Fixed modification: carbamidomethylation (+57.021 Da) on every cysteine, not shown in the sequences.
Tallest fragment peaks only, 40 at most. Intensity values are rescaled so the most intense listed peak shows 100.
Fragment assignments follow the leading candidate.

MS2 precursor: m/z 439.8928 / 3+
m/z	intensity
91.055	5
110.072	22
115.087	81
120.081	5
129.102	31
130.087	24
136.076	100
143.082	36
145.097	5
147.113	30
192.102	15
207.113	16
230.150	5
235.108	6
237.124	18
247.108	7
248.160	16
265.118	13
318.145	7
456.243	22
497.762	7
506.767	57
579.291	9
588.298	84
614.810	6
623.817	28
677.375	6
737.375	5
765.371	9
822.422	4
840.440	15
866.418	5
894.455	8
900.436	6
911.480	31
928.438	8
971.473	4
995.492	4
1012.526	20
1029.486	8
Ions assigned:
  147.11 y1
  248.16 y2
  677.38 y5
  840.44 y6
  911.48 y7
  456.24 y7++
  1012.53 y8
  506.77 y8++
  588.30 y9++
  623.82 y10++
  143.08 b2
  129.10 y1-H2O
  130.09 y1-NH3
  230.15 y2-H2O
  894.46 y7-NH3
  995.49 y8-NH3
  497.76 y8-H2O++
  579.29 y9-H2O++
  614.81 y10-H2O++
  115.09 a2
  207.11 internal AY-CO
  235.11 internal AY
  237.12 internal YT-CO
  247.11 internal YT-H2O
  265.12 internal YT
  136.08 Imm-Y
Possible peptides:
1. AAYTAYRCLTK (near certain, 99%)
Modified residues: only the fixed ones
Mass error: +1.4 ppm
Taxon: Homo sapiens

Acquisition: Biological source: Homo sapiens. Conditions of this sample: strain: U2OS; extract: His10-SUMO-2 conjugate purification (denaturing). Enzyme used for proteolysis: trypsin. Fragmented using HCD.